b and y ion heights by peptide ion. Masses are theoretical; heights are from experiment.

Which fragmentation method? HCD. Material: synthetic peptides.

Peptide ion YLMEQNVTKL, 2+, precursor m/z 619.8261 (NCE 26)
  (132.102, 2) "y1"
  (260.197, 10) "y2"
  (277.155, 39) "b2"
  (361.245, 9) "y3"
  (408.195, 4) "b3"
  (460.313, 2) "y4"
  (481.752, 9) "y8^2"
  (537.238, 3) "b4"
  (538.294, 3) "y9^2"
  (554.279, 3) "b9^2"
  (574.356, 6) "y5"
  (665.296, 1) "b5"
  (702.414, 9) "y6"
  (779.339, 2) "b6"
  (831.457, 25) "y7"
  (878.408, 5) "b7"
  (962.498, 100) "y8"
  (979.455, 7) "b8"
  (1075.582, 11) "y9"

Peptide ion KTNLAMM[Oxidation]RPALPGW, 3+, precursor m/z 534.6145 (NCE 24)
  (205.097, 16) "y1"
  (230.150, 1) "b2"
  (262.119, 7) "y2"
  (344.193, 1) "b3"
  (359.171, 42) "y3"
  (457.277, 1) "b4"
  (472.255, 1) "y4"
  (481.749, 1) "b8^2"
  (528.314, 1) "b5"
  (530.276, 1) "b9^2"
  (537.765, 1) "y9^2"
  (565.794, 6) "b10^2"
  (622.336, 100) "b11^2"
  (640.345, 1) "y6"
  (659.354, 1) "b6"
  (670.862, 6) "b12^2"
  (699.373, 47) "b13^2"
  (943.482, 1) "y8"
  (962.491, 1) "b8"
  (1074.522, 1) "y9"

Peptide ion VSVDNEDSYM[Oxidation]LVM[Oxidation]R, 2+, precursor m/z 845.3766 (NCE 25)
  (175.119, 20) "y1"
  (187.108, 29) "b2"
  (286.176, 4) "b3"
  (322.154, 74) "y2"
  (401.203, 23) "b4"
  (421.223, 49) "y3"
  (515.246, 11) "b5"
  (534.307, 46) "y4"
  (588.257, 1) "y9^2"
  (644.289, 16) "b6"
  (645.279, 11) "y10^2"
  (681.342, 46) "y5"
  (702.792, 14) "y11^2"
  (752.326, 36) "y12^2"
  (759.316, 14) "b7"
  (795.842, 19) "y13^2"
  (844.406, 35) "y6"
  (846.348, 5) "b8"
  (931.438, 50) "y7"
  (1009.411, 4) "b9"
  (1046.464, 100) "y8"
  (1156.446, 6) "b10"
  (1175.507, 33) "y9"
  (1269.530, 8) "b11"
  (1289.550, 34) "y10"
  (1368.599, 8) "b12"
  (1404.577, 53) "y11"
  (1503.645, 7) "y12"
  (1515.634, 1) "b13"
  (1590.677, 3) "y13"

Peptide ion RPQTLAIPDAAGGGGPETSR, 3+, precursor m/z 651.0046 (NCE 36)
  (175.119, 7) "y1"
  (262.151, 5) "y2"
  (295.151, 10) "y5^2"
  (298.679, 2) "b5^2"
  (323.661, 3) "y6^2"
  (334.198, 7) "b6^2"
  (352.172, 1) "y7^2"
  (363.199, 11) "y3"
  (380.683, 2) "y8^2"
  (382.220, 1) "b3"
  (390.740, 2) "b7^2"
  (409.194, 1) "y9^2"
  (444.712, 1) "y10^2"
  (483.267, 4) "b4"
  (492.241, 4) "y4"
  (496.780, 2) "b9^2"
  (532.298, 1) "b10^2"
  (586.271, 5) "y13^2"
  (589.294, 15) "y5"
  (596.352, 8) "b5"
  (642.813, 1) "y14^2"
  (646.315, 13) "y6"
  (667.389, 55) "b6"
  (703.337, 21) "y7"
  (760.358, 30) "y8"
  (780.473, 100) "b7"
  (817.380, 94) "y9"
  (888.417, 26) "y10"
  (959.454, 17) "y11"
  (992.552, 28) "b9"
  (1063.589, 7) "b10"
  (1074.481, 11) "y12"
  (1134.627, 1) "b11"
  (1171.534, 12) "y13"
  (1191.648, 1) "b12"

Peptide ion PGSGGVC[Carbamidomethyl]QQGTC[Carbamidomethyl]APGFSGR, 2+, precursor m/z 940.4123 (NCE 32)
  (175.119, 4) "y1"
  (232.140, 8) "y2"
  (319.172, 26) "y3"
  (356.156, 8) "b5"
  (455.225, 16) "b6"
  (523.262, 6) "y5"
  (615.255, 14) "b7"
  (620.315, 100) "y6"
  (691.352, 20) "y7"
  (743.314, 7) "b8"
  (819.859, 6) "y16^2"
  (851.383, 25) "y8"
  (871.373, 15) "b9"
  (952.431, 18) "y9"
  (1009.452, 45) "y10"
  (1137.511, 16) "y11"
  (1260.510, 8) "b13"
  (1265.569, 18) "y12"
  (1425.600, 18) "y13"

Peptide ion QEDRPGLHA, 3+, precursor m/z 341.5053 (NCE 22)
  (227.114, 33) "y2"
  (247.640, 39) "y5^2"
  (325.690, 78) "y6^2"
  (340.198, 6) "y3"
  (383.204, 100) "y7^2"
  (397.219, 29) "y4"
  (447.725, 44) "y8^2"
  (494.272, 63) "y5"